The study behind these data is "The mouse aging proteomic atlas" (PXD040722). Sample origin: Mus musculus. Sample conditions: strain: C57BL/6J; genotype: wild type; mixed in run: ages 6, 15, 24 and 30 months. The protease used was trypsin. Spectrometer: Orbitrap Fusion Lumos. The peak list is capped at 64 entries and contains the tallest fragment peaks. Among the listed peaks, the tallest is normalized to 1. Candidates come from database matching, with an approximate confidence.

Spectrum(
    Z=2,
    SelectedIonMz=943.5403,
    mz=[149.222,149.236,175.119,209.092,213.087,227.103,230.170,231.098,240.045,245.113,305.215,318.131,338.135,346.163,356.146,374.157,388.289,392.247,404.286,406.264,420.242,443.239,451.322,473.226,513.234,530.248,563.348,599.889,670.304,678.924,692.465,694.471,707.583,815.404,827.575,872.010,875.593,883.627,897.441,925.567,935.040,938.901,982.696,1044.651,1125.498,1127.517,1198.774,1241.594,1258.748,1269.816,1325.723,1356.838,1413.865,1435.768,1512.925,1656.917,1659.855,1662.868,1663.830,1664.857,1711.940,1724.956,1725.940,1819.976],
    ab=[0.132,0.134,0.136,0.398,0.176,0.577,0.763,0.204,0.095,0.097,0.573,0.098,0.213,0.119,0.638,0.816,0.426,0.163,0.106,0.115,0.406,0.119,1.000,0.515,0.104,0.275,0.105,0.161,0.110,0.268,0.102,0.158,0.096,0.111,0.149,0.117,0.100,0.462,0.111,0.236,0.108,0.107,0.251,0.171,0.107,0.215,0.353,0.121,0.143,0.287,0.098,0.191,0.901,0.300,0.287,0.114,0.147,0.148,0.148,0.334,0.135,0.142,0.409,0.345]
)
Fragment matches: {"213.087": "int TE-H2O", "227.103": "b2-H2O", "231.098": "int TE", "245.113": "b2", "305.215": "tag ion", "346.163": "a3", "356.146": "b3-H2O", "374.157": "b3", "451.322": "y1", "473.226": "b4", "530.248": "b5", "670.304": "b7-H2O", "678.924": "y7(2+)", "872.010": "y11(2+)", "883.627": "y2", "935.040": "p-NH3(2+)", "982.696": "y3", "1198.774": "y5", "1269.816": "y6", "1356.838": "y7", "1413.865": "y8", "1435.768": "b11", "1512.925": "y9"}
Ranking:
1. [+42.0106]-TTEVGSASEVK[+304.2071]K[+304.2071] (0.99)
Elemental formula: C69[13C]14H142N16[15N]4O28
Calculated mass: 1885.0654 Da
Mass error: +0.4 ppm
Share of listed intensity explained: 53%
Cleavages seen: 10 of 11
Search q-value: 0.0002
Organism: Mus musculus
Observed mass: 1885.066 Da
Order taken from the database: S8-E9